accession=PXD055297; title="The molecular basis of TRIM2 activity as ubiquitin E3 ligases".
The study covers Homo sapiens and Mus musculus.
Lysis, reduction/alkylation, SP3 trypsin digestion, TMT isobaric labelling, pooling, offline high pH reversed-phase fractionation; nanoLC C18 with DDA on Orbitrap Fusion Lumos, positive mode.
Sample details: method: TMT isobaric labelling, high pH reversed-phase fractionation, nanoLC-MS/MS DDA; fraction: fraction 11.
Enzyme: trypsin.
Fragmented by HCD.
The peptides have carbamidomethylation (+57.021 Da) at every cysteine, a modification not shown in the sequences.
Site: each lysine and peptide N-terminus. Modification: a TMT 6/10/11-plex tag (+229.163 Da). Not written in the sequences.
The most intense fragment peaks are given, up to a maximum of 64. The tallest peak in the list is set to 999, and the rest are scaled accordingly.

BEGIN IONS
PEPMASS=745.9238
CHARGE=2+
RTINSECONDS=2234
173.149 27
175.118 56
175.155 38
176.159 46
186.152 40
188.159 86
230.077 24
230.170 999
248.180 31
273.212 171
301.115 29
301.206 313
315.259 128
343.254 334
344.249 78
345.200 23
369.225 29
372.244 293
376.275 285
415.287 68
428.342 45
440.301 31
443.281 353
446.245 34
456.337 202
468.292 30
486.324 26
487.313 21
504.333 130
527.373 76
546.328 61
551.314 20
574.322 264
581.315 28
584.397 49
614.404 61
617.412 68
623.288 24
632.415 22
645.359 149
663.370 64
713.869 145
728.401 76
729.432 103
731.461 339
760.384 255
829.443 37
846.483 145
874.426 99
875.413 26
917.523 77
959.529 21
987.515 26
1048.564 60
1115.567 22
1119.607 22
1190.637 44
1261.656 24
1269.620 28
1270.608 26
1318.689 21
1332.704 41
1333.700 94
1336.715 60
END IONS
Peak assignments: 376.275: y1 | 504.333: y2 | 617.412: y3 | 731.461: y4 | 846.483: y5 | 917.523: y6 | 1048.564: y7 | 1119.607: y8 | 1190.637: y9 | 301.206: b1 | 372.244: b2 | 443.281: b3 | 574.322: b4 | 645.359: b5 | 760.384: b6 | 874.426: b7 | 987.515: b8 | 1115.567: b9 | 486.324: y2-H2O | 273.212: a1 | 344.249: a2 | 415.287: a3 | 546.328: a4 | 230.077: internal-N(+0.98)N | 301.115: internal-AN(+0.98)N | 230.170: cleaved tag
Sequence: AAAMAN(+0.98)NLQK (99%)
Modified residues: deamidation on N6
Chemical formula: C58[13C]8H113N15[15N]2O19S
Precursor mass error: +0.1 ppm
Matched intensity: 66%
Backbone bonds with an ion: 9 of 9
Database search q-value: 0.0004
Measured neutral mass: 1489.833 Da